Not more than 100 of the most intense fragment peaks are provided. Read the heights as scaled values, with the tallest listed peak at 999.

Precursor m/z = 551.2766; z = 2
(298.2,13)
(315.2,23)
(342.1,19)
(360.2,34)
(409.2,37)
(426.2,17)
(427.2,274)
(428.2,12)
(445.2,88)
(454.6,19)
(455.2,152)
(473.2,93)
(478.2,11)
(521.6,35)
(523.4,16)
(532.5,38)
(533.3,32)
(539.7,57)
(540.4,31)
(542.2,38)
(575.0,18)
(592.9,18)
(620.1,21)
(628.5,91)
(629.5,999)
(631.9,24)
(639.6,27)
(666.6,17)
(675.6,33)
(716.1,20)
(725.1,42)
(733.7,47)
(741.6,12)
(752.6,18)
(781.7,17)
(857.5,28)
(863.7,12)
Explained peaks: {"532.5": "y4", "629.5": "y5", "857.5": "y7", "360.2": "b3", "473.2": "b4", "427.2": "y3-H2O", "455.2": "b4-H2O", "445.2": "y3 or a4", "428.2": "y3-H2O iso1"}
Possible sequences:
#1 EDDIPSFIR(+10.01), 0.99
Elemental formula: C42[13C]6H74N8[15N]4O17
Cleavages seen: 4 of 8
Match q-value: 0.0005
Measured neutral mass: 1100.539 Da
Order taken from the database: E1-D2, S6-R9

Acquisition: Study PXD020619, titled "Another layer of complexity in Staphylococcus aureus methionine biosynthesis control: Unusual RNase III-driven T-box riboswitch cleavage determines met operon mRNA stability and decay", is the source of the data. The sample derives from Staphylococcus aureus subsp. aureus str. Newman. Experimental condition: strain: Newman; material: cells; medium: chemically defined medium without methionine; treatment: methionine addition after methionine deprivation; dose: 10 mM methionine. Proteolysis: trypsin. Fragments were measured at unit resolution, so match them within 0.5 m/z.